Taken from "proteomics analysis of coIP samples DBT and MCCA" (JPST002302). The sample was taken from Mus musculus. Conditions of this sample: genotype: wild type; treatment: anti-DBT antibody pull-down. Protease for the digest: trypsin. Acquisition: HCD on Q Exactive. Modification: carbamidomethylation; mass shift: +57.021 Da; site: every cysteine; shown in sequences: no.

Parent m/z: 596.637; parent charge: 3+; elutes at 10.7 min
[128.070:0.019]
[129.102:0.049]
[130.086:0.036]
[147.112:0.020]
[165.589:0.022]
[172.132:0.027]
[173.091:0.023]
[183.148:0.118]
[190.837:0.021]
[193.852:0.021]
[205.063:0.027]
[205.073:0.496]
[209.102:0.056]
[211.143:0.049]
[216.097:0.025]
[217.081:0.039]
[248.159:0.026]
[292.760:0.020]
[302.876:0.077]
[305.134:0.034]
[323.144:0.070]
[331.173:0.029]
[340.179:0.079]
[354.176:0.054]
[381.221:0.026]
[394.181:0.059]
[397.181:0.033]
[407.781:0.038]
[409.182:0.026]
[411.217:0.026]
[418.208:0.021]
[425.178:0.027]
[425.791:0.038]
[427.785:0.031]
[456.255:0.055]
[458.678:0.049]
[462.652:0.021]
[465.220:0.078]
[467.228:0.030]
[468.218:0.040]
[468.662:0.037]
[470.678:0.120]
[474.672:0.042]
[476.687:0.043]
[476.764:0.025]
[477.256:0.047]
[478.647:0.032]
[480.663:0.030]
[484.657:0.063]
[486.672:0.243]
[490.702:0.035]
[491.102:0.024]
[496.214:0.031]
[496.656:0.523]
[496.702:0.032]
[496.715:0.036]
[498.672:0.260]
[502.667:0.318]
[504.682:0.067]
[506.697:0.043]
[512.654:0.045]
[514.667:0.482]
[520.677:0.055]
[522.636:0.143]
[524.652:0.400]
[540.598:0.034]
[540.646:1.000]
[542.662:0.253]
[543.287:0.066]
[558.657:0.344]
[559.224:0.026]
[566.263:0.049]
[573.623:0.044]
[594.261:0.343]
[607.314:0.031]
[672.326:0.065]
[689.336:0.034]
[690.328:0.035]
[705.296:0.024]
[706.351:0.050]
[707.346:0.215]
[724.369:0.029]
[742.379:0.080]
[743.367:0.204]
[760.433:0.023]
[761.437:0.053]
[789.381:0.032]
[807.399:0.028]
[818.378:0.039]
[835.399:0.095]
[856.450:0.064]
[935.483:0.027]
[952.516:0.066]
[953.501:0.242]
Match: GQHAAEIQPLAQ[Deamidated]SHATK - very strong, 99%
Cleavages seen: 13 of 16 | Protein match: Myoglobin (Mb, P04247) | Taxon: Mus musculus | Order not shown by the fragments: G1-H3, H14-A15
Fragment ions: 594.261 [b6], 953.501 [y9], 707.346 [b7], 743.367 [y7], 835.399 [b8], 465.220 [b5], 323.144 [b3], 543.287 [y5], 672.326 [y6], 856.450 [y8], 394.181 [b4], 456.255 [y4], 354.176 [b7^2+], 129.102 [y1-H2O], 566.263 [a6], 477.256 [y9^2+], 818.378 [b8-NH3], 130.086 [y1-NH3], 690.328 [b7-NH3], 689.336 [b7-H2O], 305.134 [b3-H2O], 397.181 [int SHAT], 724.369 [y14-H2O^2+], 425.178 [int AQ[Deamidated]SH], 935.483 [y9-H2O], 248.159 [y2], 409.182 [int HAAE], 418.208 [b8^2+], 147.112 [y1]